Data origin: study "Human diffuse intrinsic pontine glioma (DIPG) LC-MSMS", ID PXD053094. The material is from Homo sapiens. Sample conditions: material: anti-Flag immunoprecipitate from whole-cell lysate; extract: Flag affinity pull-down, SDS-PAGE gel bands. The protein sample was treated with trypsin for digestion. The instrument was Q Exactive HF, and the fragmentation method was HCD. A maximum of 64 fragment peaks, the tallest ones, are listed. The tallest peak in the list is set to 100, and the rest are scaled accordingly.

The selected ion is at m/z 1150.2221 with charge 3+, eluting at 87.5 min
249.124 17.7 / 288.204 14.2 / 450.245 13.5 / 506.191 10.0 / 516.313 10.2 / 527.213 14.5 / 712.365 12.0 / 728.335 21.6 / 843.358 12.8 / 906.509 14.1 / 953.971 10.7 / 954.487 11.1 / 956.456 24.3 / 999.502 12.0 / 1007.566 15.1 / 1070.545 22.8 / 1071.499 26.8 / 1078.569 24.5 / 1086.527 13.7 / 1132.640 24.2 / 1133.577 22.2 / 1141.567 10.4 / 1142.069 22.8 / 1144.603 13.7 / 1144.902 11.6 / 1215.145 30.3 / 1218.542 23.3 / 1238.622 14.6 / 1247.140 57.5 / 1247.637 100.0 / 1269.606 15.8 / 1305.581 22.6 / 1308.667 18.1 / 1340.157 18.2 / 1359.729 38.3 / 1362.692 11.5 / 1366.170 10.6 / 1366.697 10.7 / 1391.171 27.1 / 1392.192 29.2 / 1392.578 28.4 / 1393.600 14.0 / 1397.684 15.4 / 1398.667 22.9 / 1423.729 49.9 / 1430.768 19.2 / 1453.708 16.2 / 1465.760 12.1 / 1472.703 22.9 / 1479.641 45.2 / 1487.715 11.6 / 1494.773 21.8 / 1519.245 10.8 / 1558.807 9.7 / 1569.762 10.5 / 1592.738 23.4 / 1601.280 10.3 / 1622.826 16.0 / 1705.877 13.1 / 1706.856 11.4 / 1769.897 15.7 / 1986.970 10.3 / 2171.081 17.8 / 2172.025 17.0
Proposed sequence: FTYDQDGEPIQTFHFQAPTM[+15.9949]ATYQVVELR, fairly confident
Mods: oxidation on M20
Monoisotopic mass: 3447.6082 Da
Precursor mass error: +10.5 ppm
Matched intensity: 44%
Bond coverage: 16 of 28
Protein match: SUN domain-containing protein 2 (SUN2, Q9UH99)
Residues: 665-693
Observed mass: 3447.644 Da
Residues whose order the peaks leave open: F1-T2, G7-E8, P9-I10, Q11-F13, P18-A21, Y23-V25, V26-E27, L28-R29
Interpreted peaks:
249.124 b2
288.204 y2
516.313 y4
527.213 b4
712.365 y12^2
906.509 y7
953.971 y16^2
1007.566 y8
1142.069 y19^2
1215.145 y21-CH4SO^2
1238.622 y21-NH3^2
1247.140 y21^2
1247.637 y21^2 isotope
1308.667 y11-H2O
1340.157 y23^2
1359.729 y12-CH4SO
1397.684 y24^2
1423.729 y12
1430.768 y13-CH4SO
1494.773 y13
1519.245 y26^2
1622.826 y14
1769.897 y15